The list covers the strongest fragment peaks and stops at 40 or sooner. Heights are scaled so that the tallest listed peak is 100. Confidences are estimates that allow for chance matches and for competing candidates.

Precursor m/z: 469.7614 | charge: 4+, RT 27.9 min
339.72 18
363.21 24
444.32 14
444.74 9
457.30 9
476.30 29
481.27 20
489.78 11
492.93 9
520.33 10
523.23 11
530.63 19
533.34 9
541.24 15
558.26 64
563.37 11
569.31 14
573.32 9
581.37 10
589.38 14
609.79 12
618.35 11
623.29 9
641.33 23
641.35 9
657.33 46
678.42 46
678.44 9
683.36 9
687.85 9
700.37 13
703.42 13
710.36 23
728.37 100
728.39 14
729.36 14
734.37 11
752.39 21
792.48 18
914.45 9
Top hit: GIQRADSVAWNPHKLLA, 0.99
Monoisotopic mass: 1875.0115 Da | Precursor mass error: +2.6 ppm | Backbone bonds with an ion: 8 of 16 | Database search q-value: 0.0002 | Protein: Cysteine sulfinic acid decarboxylase (Csad, Q9DBE0) | Position in protein: 292-308 | Neutral mass: 1875.016 Da
Annotation: [(339.72, "y6^2+"), (363.21, "internal-PHK"), (444.32, "y4"), (476.30, "internal-PHKL"), (481.27, "y8-NH3^2+"), (489.78, "y8^2+"), (569.31, "y15^3+"), (581.37, "y5"), (589.38, "internal-PHKLL"), (618.35, "y11^2+"), (641.33, "b6"), (678.42, "y6"), (700.37, "a7"), (710.36, "b7-H2O"), (728.37, "b7"), (792.48, "y7")]

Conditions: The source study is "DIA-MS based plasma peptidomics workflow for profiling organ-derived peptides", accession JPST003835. The sample originates from Mus musculus. Sample details: material: liver; extract: endogenous peptide extract. The workflow contained no protease digestion step. The experiment used timsTOF HT as its mass spectrometer.